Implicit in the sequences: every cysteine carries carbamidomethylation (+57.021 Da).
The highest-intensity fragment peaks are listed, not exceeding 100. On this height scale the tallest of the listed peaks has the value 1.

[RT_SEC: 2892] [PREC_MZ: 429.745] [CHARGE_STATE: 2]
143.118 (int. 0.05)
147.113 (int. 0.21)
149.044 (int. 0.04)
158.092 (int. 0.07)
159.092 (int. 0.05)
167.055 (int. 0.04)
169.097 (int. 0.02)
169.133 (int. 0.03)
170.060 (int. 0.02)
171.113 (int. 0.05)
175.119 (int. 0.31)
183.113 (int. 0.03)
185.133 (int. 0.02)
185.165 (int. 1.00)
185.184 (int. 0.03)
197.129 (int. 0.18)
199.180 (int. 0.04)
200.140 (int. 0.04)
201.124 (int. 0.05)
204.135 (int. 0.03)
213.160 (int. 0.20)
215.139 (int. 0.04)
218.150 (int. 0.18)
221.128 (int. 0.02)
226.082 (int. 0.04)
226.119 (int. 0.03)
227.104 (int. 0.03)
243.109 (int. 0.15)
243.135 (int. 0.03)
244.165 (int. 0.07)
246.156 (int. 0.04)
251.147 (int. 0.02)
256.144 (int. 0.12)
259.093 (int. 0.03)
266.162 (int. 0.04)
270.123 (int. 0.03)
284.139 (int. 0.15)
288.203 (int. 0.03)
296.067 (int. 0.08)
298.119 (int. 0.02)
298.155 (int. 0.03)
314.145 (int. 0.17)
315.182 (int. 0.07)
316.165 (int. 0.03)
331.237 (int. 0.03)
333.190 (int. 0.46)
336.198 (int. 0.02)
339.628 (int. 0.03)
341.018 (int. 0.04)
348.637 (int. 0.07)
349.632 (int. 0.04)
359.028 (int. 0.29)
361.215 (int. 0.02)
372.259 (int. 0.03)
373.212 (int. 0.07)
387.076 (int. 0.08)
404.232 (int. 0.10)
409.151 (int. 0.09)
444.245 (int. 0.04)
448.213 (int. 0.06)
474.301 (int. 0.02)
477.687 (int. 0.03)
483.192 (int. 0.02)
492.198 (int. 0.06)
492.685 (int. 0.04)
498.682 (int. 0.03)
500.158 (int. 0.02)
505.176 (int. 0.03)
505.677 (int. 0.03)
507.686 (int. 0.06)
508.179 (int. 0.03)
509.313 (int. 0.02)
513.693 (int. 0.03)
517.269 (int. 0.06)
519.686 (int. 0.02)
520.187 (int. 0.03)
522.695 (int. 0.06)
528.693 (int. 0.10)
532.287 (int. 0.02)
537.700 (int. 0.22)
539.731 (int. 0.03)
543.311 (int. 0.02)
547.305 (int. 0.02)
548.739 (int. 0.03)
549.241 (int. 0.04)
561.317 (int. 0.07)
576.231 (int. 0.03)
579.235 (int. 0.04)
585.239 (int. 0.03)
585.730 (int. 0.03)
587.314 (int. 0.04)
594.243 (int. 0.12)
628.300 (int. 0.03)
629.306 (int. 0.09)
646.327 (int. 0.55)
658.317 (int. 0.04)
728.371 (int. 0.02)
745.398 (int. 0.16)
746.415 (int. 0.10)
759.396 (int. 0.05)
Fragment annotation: {"y1": 147.11, "immonium W": 159.09, "a2": 185.17, "b2": 213.16, "internal-NQA": 314.15, "y2-H2O": 315.18, "y2-NH3": 316.17, "y2": 333.19, "y3": 404.23, "y4": 532.29, "y5-NH3": 629.31, "y5": 646.33, "y6-NH3": 728.37, "y6": 745.40}
Call: LVNQAWK
Reliability: 99%
Close rivals: none close
Chemical formula: C40H63N11O10; Calculated monoisotopic mass: 857.4759 Da; Backbone bonds with an ion: 6 of 6; Protein's organism: Rattus norvegicus; Neutral mass: 857.475 Da

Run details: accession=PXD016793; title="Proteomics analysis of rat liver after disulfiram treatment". This sample is of Rattus norvegicus origin. Cleavage enzyme: trypsin. Acquisition: HCD on Q Exactive.